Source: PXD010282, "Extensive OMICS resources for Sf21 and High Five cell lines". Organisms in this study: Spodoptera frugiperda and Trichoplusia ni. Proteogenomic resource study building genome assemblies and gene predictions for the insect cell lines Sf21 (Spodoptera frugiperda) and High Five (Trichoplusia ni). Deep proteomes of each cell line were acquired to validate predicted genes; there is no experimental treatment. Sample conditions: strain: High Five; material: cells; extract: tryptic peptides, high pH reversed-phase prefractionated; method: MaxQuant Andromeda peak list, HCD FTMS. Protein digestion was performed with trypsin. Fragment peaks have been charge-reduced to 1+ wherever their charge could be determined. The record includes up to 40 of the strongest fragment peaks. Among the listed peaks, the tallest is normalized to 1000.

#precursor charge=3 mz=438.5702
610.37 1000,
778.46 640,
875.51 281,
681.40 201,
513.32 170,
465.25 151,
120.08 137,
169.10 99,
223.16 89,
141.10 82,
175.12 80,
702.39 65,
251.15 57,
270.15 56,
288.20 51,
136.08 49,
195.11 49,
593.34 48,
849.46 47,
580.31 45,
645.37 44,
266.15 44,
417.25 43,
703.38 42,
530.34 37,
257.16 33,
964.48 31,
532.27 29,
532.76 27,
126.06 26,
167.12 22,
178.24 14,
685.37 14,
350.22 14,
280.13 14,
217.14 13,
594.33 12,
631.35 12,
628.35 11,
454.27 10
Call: HIVDFGDNLRK (firm)
Modifications: none | Molecular formula: C58H92N18O17 | Error: -0.0 ppm | Bonds covered: 6 of 10 | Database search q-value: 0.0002 | Source protein: Phospholipid-transporting ATPase (LOC113507302, A0A7E5WYL3) | Position in protein: 748-758 | Species: Trichoplusia ni | Precursor neutral mass: 1312.689 Da
Peak identities:
ion	m/z
imm. F	120.08
a2	223.16
b2	251.15
y4-NH3^2	257.16
b3	350.22
b4	465.25
y4-NH3	513.32
y4	530.34
y10-NH3^2	580.31
y5-NH3	628.35
y5	645.37
y6-NH3	685.37
y6	702.39
y7	849.46
y8	964.48